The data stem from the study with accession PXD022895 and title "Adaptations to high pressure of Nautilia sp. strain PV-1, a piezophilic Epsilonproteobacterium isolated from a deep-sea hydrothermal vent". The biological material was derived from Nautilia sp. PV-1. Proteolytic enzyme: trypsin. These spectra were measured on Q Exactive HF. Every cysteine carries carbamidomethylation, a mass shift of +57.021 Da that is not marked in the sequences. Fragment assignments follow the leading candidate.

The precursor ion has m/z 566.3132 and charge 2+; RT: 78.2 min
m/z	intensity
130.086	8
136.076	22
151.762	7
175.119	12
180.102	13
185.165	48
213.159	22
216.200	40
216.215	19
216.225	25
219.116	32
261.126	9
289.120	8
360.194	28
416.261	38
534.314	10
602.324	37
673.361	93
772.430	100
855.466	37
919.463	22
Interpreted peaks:
175.119: y1
416.261: y3
602.324: y5
673.361: y6
772.430: y7
919.463: y8
213.159: b2
360.194: b3
855.466: y8-CH4SO
185.165: a2
534.314: parent-CH4SO(2+)
261.126: internal LM(ox)
Shortlist:
  VLM(ox)VAADLQR (99%)
Elemental formula: C48H86N14O15S
Calculated monoisotopic mass: 1130.6118 Da
Bonds covered: 6 of 9
Protein match: Signal recognition particle protein (ffh, B9L6B6)
Stretches of unproven order: V1-L2, A6-D7, L8-Q9